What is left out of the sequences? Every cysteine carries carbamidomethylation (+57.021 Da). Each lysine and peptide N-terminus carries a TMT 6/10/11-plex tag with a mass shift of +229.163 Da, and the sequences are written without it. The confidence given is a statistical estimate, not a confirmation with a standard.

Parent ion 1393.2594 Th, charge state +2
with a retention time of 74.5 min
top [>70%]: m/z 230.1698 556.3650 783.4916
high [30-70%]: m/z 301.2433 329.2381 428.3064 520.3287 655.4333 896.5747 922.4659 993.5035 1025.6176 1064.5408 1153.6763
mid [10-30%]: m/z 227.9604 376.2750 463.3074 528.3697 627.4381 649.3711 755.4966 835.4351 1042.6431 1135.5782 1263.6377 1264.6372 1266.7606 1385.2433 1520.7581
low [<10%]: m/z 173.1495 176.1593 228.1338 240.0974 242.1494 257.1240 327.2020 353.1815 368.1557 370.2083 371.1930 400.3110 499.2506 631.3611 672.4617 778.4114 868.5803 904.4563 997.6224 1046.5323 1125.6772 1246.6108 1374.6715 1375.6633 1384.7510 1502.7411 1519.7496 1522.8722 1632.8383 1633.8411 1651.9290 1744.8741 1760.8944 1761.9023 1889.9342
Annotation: 376.2750 y1; 463.3074 y2; 520.3287 y3; 649.3711 y4; 778.4114 y5; 835.4351 y6; 922.4659 y7; 993.5035 y8; 1064.5408 y9; 1135.5782 y10; 1263.6377 y11; 1519.7496 y13; 1632.8383 y14; 1760.8944 y15; 1889.9342 y16; 329.2381 b1; 428.3064 b2; 556.3650 b3; 655.4333 b4; 783.4916 b5; 896.5747 b6; 1025.6176 b7; 1153.6763 b8; 1266.7606 b9; 1522.8722 b11; 631.3611 y4-H2O; 904.4563 y7-H2O; 1046.5323 y9-H2O; 1246.6108 y11-NH3; 1374.6715 y12-NH3; 301.2433 a1; 400.3110 a2; 528.3697 a3; 627.4381 a4; 755.4966 a5; 868.5803 a6; 997.6224 a7; 1125.6772 a8; 1384.7510 precursor-NH3^2+; 228.1338 internal VQ; 242.1494 internal QL; 257.1240 internal QQ; 327.2020 internal VQV; 353.1815 internal QLE-H2O; 370.2083 internal QLQ; 371.1930 internal QLE; 499.2506 internal QLEQ; 230.1698 cleaved tag; 1264.6372 y11 M+1; 1375.6633 y12-NH3 M+1; 1385.2433 precursor-NH3^2+ M+1; 1520.7581 y13 M+1; 1633.8411 y14 M+1; 1761.9023 y15 M+1
Peptide call: VVQVQLEQLQQQAAASGEEGSK [very strong]
Modified residues: only the fixed ones | Formula: C113[13C]8H203N31[15N]2O41 | Monoisotopic mass: 2784.5023 Da | Precursor error: +0.7 ppm | Matched intensity: 94% | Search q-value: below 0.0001 | Precursor neutral mass: 2784.504 Da | Residues the ladder does not order: none

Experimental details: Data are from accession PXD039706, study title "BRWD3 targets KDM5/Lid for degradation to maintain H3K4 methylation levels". The sample originates from Drosophila melanogaster. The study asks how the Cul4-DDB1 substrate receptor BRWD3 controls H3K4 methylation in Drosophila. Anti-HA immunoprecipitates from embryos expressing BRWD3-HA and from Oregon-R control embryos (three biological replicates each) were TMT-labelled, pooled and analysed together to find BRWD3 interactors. Sample conditions: material: embryos; time: 18-24 h after egg laying; extract: anti-HA immunoprecipitation; mixed conditions: BRWD3-HA IP and Oregon-R control IP, 3 replicates each. Proteins were cut into peptides with trypsin. MS instrument: Orbitrap Fusion | fragmentation: HCD.